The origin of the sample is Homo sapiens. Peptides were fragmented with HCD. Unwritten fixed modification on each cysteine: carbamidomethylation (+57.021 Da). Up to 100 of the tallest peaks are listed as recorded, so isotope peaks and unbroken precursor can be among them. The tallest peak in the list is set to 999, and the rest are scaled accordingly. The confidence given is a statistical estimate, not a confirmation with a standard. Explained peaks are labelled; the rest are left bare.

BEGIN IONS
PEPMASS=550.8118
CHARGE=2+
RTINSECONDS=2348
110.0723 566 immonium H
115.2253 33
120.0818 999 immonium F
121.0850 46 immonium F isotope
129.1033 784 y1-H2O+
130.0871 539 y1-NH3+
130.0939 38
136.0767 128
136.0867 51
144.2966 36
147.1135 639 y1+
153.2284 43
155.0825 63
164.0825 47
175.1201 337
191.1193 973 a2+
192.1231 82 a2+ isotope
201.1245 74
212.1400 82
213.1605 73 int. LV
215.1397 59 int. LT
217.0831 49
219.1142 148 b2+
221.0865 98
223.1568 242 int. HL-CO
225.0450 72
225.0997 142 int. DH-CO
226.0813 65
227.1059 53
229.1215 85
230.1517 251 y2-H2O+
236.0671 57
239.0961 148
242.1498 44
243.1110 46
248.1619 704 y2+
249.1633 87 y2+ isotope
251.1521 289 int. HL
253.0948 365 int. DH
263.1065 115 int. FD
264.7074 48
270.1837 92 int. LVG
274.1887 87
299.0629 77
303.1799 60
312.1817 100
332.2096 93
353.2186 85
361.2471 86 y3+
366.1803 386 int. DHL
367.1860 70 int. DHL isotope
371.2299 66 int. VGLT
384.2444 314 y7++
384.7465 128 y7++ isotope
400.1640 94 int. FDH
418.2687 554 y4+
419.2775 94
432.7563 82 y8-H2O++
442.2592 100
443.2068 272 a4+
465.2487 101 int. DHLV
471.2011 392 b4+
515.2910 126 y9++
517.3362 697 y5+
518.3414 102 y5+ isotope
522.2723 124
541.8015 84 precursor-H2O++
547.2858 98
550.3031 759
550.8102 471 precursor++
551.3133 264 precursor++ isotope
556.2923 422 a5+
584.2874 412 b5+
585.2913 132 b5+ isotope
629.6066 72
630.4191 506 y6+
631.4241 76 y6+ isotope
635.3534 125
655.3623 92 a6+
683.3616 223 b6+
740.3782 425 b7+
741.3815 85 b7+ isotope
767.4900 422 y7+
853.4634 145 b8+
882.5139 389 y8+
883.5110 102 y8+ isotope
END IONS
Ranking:
- AFDHLVGLTK (near certain)
Modifications: none
Calculated mass: 1099.6026 Da
Share of listed intensity explained: 81%
Precursor neutral mass: 1099.609 Da